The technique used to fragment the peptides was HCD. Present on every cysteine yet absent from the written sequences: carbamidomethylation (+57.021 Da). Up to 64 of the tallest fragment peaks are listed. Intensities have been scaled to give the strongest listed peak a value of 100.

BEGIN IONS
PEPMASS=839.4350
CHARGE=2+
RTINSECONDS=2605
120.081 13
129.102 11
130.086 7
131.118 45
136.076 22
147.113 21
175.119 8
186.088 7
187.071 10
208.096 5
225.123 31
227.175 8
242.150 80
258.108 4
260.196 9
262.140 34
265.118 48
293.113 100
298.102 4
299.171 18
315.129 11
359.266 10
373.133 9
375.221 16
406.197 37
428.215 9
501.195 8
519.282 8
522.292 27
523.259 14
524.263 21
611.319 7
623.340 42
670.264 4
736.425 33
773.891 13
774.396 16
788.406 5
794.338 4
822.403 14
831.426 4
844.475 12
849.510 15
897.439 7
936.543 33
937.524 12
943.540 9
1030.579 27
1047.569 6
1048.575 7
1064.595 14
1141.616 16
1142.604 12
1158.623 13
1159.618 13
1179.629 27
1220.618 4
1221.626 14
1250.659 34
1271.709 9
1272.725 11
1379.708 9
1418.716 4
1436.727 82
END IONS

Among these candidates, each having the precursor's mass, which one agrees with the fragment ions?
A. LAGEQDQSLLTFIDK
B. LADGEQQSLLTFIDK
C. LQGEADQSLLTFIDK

C. A count of matched b and y ions gives 12 for A, 9 for B and 16 for C.

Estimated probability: 99%
Annotated peaks:
y13: 1436.727
b2: 242.150
y5: 623.340
y2: 262.140
y11: 1250.659
y6: 736.425
y8: 936.543
b2-17: 225.123
y10: 1179.629
y4: 522.292
y1: 147.113
b3: 299.171
y3: 375.221
y14-18^2+ iso1: 774.396
y7: 849.510
y9: 1064.595
y14-18^2+: 773.891
imm(F): 120.081
internal QGE: 315.129
y1-18: 129.102
internal GE: 187.071
b4: 428.215
internal GEAD: 373.133
y12: 1379.708
internal LL: 227.175
y1-17: 130.086
y9-17 iso1: 1048.575
internal QG: 186.088
y9-17: 1047.569
y13-18: 1418.716
internal GEA: 258.108